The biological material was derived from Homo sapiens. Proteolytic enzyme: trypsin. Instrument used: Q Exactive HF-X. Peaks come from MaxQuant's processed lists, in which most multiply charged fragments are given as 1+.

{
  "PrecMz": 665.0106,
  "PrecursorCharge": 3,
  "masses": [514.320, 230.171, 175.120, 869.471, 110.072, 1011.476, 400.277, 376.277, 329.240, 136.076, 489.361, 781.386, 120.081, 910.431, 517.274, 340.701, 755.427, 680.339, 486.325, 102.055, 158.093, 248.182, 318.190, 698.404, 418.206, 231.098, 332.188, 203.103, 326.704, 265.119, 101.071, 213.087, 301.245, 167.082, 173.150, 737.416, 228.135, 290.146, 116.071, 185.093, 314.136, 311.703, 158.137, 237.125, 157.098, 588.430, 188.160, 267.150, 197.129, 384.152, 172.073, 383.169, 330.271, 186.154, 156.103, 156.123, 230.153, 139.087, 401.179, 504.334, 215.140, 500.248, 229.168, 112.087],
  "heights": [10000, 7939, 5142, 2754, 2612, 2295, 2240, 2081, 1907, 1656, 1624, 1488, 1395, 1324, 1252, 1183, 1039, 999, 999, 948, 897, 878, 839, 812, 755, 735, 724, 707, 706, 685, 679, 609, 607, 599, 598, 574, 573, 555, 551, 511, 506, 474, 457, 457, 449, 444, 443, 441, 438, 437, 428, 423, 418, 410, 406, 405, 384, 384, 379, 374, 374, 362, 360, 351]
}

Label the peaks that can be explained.
175.120 -> y1; 290.146 -> y2; 418.206 -> y3; 517.274 -> y4; 680.339 -> y5; 781.386 -> y6; 910.431 -> y7; 1011.476 -> y8; 329.240 -> b1; 400.277 -> b2; 514.320 -> b3; 698.404 -> b5; 755.427 -> b6; 869.471 -> b7; 158.093 -> y1-NH3; 401.179 -> y3-NH3; 500.248 -> y4-NH3; 737.416 -> b6-H2O; 301.245 -> a1; 486.325 -> a3; 157.098 -> int(PS-CO); 167.082 -> int(PS-H2O); 172.073 -> int(GN); 185.093 -> int(PS); 197.129 -> int(LT-H2O); 203.103 -> int(TE-CO); 213.087 -> int(TE-H2O); 215.140 -> int(LT); 228.135 -> int(NL); 231.098 -> int(TE); 237.125 -> int(TY-CO); 265.119 -> int(TY); 101.071 -> imm. Q; 102.055 -> imm. E; 112.087 -> imm. R-NH3; 136.076 -> imm. Y; 230.171 -> intact tag

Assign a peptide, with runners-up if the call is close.
(+229.16)-VANPSGNLTETYVQDR
Reliability: secure
Competing matches: none